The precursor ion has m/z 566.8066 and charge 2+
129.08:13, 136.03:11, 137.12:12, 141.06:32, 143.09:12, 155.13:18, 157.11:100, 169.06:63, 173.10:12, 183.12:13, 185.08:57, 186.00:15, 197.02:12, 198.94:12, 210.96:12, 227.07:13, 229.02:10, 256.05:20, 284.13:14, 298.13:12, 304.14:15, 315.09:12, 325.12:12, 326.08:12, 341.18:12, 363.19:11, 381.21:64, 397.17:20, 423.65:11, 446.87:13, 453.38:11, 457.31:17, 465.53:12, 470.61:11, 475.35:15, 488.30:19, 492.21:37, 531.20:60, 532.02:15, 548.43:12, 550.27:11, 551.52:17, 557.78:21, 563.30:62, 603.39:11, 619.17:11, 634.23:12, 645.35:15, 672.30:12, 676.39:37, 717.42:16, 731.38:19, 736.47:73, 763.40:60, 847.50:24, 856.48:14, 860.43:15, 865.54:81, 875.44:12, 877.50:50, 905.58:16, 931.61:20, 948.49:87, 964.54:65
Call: APVEGIGQPEK[Label:13C(6)15N(2)] (confidence 99%)
PTMs: a heavy SILAC label on K11; Molecular formula: C43[13C]6H81N11[15N]2O17; Monoisotopic mass: 1131.6015 Da; Error: -2.5 ppm; Bonds covered: 7 of 10; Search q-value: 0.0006; Protein match: SPRY domain-containing protein 4 (SPRYD4, Q8WW59); Protein positions: 140-150; Taxon: Homo sapiens; Order taken from the database: G5-Q8
Identified fragments:
129.08:13 ?, 136.03:11 ?, 137.12:12 y1-H2O, 141.06:32 a2, 143.09:12 ?, 155.13:18 y1, 157.11:100 ?, 169.06:63 b2, 173.10:12 ?, 183.12:13 ?, 185.08:57 ?, 186.00:15 ?, 197.02:12 ?, 198.94:12 ?, 210.96:12 ?, 227.07:13 ?, 229.02:10 ?, 256.05:20 ?, 284.13:14 y2, 298.13:12 ?, 304.14:15 ?, 315.09:12 ?, 325.12:12 ?, 326.08:12 ?, 341.18:12 ?, 363.19:11 y3-H2O, 381.21:64 y3, 397.17:20 b4, 423.65:11 ?, 446.87:13 ?, 453.38:11 ?, 457.31:17 ?, 465.53:12 ?, 470.61:11 ?, 475.35:15 ?, 488.30:19 ?, 492.21:37 y4-NH3, 531.20:60 y10++, 532.02:15 ?, 548.43:12 ?, 550.27:11 ?, 551.52:17 ?, 557.78:21 prec-H2O++, 563.30:62 ?, 603.39:11 ?, 619.17:11 ?, 634.23:12 ?, 645.35:15 ?, 672.30:12 ?, 676.39:37 ?, 717.42:16 ?, 731.38:19 ?, 736.47:73 y7, 763.40:60 ?, 847.50:24 ?, 856.48:14 ?, 860.43:15 ?, 865.54:81 y8, 875.44:12 ?, 877.50:50 ?, 905.58:16 ?, 931.61:20 ?, 948.49:87 ?, 964.54:65 y9

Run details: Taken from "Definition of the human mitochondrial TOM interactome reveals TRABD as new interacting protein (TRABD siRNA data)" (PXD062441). The specimen is from Homo sapiens. The sample: strain: HEK293 Flp-In T-REx; material: whole cell lysate; medium: SILAC DMEM high glucose with 10% dialyzed FBS; time: 72 h after siRNA transfection; silac mix: TRABD siRNA versus non-targeting siRNA. Proteolysis was carried out with trypsin. The measurements used Orbitrap Ascend as the mass spectrometer and HCD for fragmentation. MS2 resolution: low (0.5 m/z tolerance).